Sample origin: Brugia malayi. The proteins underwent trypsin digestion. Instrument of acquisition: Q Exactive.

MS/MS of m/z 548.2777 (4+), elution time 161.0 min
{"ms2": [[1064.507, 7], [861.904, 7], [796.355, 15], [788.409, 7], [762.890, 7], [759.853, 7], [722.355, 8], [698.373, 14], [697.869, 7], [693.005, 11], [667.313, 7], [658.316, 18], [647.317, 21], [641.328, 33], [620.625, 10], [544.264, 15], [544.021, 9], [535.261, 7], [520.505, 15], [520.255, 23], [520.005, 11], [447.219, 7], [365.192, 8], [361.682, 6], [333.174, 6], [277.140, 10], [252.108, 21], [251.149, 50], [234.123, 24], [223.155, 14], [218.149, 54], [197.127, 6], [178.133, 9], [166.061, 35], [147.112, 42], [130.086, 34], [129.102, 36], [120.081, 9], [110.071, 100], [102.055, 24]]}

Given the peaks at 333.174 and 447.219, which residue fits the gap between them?
The match is asparagine (N): gap 114.045, residue mass 114.043.

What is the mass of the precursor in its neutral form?
Evaluating 4 × (m/z − 1.00728) gives 2189.082 Da.

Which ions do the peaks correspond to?
147.112 [y1 +K], 218.149 [y2 +A], 333.174 [y3 +D], 447.219 [y4 +N], 641.328 [y11++], 697.869 [y12++ +I], 647.317 [y17+++], 693.005 [y18+++ +H], 520.005 [y18++++], 251.149 [b2 +IH], 365.192 [b3 +N], 277.140 [b5++ +ST], 667.313 [b6 +N], 796.355 [b7 +E], 544.264 [b14+++], 658.316 [b17+++ +IND], 129.102 [y1-H2O], 130.086 [y1-NH3], 535.261 [b5-H2O], 223.155 [a2], 544.021 [precursor-NH3++++], 252.108 [internal HN], 102.055 [E immonium], 110.071 [H immonium], 520.255 [y18++++ isotope], 520.505 [y18++++ 2nd isotope]

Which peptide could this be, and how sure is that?
IHNSTNEIHRLEGEINDAK (prob. 99%)